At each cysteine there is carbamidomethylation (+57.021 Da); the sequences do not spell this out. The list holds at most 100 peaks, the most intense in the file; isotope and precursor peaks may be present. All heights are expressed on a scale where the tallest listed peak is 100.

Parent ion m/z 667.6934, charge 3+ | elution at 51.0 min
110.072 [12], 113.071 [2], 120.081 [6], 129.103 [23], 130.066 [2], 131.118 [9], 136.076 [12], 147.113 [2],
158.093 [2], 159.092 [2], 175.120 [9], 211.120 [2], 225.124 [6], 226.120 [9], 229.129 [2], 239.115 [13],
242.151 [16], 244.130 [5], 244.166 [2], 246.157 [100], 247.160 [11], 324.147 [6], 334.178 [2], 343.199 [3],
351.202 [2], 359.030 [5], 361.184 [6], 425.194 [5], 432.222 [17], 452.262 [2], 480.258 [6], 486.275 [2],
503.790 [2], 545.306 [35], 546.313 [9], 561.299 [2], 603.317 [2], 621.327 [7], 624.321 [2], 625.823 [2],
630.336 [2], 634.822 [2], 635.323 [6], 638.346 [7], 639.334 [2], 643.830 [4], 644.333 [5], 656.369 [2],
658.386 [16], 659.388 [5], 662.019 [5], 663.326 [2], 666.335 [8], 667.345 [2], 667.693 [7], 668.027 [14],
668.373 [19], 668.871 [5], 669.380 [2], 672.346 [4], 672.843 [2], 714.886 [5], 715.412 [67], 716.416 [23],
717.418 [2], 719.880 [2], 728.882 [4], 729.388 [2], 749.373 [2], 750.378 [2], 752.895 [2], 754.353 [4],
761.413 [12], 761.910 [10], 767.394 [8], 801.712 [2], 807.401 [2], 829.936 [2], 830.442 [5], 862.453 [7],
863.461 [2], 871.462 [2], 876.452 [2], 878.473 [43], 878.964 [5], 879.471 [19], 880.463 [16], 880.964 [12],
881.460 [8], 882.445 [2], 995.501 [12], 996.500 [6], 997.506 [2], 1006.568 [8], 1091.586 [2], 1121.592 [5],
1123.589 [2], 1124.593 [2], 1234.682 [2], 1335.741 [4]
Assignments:
  175.120 y(1)+
  246.157 y(2)+
  361.184 y(3)+
  432.222 y(4)+
  545.306 y(5)+
  658.386 y(6)+
  715.412 y(7)+
  878.473 y(8)+
  1006.568 y(9)+
  503.790 y(9)++
  1121.592 y(10)+
  561.299 y(10)++
  1234.682 y(11)+
  1335.741 y(12)+
  761.413 y(13)++
  829.936 y(14)++
  242.151 b(2)+
  343.199 b(3)+
  480.258 b(4)+
  767.394 b(6)+
  880.463 b(7)+
  995.501 b(8)+
  1123.589 b(9)+
  643.830 b(10)++
  672.346 b(11)++
  728.882 b(12)++
  158.093 y(1)-NH3+
  229.129 y(2)-NH3+
  752.895 y(13)-NH3++
  871.462 y(15)-H2O++
  225.124 b(2)-NH3+
  749.373 b(6)-H2O+
  862.453 b(7)-H2O+
  634.822 b(10)-H2O++
  635.323 b(10)-NH3++
  663.326 b(11)-H2O++
  719.880 b(12)-H2O++
  452.262 a(4)+
  662.019 prec-NH3+++
  667.693 prec+++
  211.120 internal TH-CO
  239.115 internal TH
  244.130 internal DK
  324.147 internal HW
  334.178 internal YGI
  425.194 internal THW
  110.072 immonium H
  136.076 immonium Y
  159.092 immonium W
  247.160 y(2)+ isotope
  546.313 y(5)+ isotope
  644.333 b(10)++ isotope
  659.388 y(6)+ isotope
  668.027 prec+++ isotope
  672.843 b(11)++ isotope
  716.416 y(7)+ isotope
  717.418 y(7)+ 2nd isotope
  729.388 b(12)++ isotope
  750.378 b(6)-H2O+ isotope
  761.910 y(13)++ isotope
  863.461 b(7)-H2O+ isotope
  879.471 y(8)+ isotope
  881.460 b(7)+ isotope
  996.500 b(8)+ isotope
  997.506 b(8)+ 2nd isotope
  1124.593 b(9)+ isotope
Sequence: LQTHWTLDKYGILADAR
Confidence: 0.99
Modified residues: none
Monoisotopic mass: 2000.0480 Da
Precursor mass error: +5.2 ppm
Matched intensity: 79%
Organism: Homo sapiens
Measured neutral mass: 2000.058 Da
Residues the ladder does not order: L1-Q2

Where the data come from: Sample from Homo sapiens. Precursor fragmentation: HCD.